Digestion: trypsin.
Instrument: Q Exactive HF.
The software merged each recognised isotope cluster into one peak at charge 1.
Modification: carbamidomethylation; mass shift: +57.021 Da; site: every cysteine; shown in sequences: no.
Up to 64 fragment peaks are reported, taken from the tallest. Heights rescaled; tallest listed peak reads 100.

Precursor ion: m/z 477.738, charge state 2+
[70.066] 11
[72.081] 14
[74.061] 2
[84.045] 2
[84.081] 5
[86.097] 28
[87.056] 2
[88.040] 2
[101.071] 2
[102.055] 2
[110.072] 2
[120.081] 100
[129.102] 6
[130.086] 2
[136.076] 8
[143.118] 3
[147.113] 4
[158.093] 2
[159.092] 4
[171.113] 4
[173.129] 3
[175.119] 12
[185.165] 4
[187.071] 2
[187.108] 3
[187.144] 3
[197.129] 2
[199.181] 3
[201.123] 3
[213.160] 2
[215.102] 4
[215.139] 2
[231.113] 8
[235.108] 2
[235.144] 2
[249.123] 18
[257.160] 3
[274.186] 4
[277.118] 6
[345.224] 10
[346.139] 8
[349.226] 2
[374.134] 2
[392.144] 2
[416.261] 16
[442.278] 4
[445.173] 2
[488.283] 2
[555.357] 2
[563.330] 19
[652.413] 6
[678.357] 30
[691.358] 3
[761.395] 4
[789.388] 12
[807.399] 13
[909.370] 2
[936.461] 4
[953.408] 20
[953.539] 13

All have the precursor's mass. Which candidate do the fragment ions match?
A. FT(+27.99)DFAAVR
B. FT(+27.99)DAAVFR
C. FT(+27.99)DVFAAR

A
b and y ions with a match: 9 for A, 6 for B and 6 for C.

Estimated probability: 85%
Next best: (+27.99)-FTDFAAVR [5%]
What each peak is (first sequence): {"immonium V": 72.08, "immonium D": 88.04, "immonium F": 120.08, "internal-AV-CO": 143.12, "y1-NH3": 158.09, "internal-AV": 171.11, "y1": 175.12, "a2": 249.12, "y2-NH3": 257.16, "y2": 274.19, "b2": 277.12, "y3": 345.22, "b3-H2O": 374.13, "b3": 392.14, "y4": 416.26, "y5": 563.33, "y6": 678.36, "y7-H2O": 789.39, "y7": 807.40}